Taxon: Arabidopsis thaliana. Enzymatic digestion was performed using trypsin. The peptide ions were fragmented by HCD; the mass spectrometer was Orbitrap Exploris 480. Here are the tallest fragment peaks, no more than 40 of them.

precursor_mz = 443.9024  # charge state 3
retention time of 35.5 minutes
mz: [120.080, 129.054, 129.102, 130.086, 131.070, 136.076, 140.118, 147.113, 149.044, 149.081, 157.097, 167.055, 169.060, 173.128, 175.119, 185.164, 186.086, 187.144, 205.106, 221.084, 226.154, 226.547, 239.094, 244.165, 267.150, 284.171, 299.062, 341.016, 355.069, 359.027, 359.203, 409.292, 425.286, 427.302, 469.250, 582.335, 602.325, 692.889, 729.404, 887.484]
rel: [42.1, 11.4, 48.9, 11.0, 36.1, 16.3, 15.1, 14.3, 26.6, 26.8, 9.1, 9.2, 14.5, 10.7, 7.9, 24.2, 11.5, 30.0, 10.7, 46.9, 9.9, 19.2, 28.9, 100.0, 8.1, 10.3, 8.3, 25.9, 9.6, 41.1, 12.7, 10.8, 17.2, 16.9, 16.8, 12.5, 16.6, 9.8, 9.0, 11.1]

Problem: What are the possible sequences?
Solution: GQSGLGTFLGQHK
Match confidence: 99%

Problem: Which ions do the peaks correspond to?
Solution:
120.080 Imm-F
129.102 y1-H2O+
130.086 y1-NH3+
147.113 y1+
169.060 b2-NH3+
186.086 b2+
267.150 y2-NH3+
284.171 y2+
469.250 y4+
582.335 y5+
729.404 y6+
887.484 y8+

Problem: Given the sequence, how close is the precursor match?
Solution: The error is +1.3 ppm relative to the theoretical m/z of 443.9018.

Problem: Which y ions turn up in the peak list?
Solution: y1, y2, y4, y5, y6 and y8.

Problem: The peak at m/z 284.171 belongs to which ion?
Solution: The annotation at m/z 284.171 is y2+, which stands for the last 2 residues (HK), charge 1+.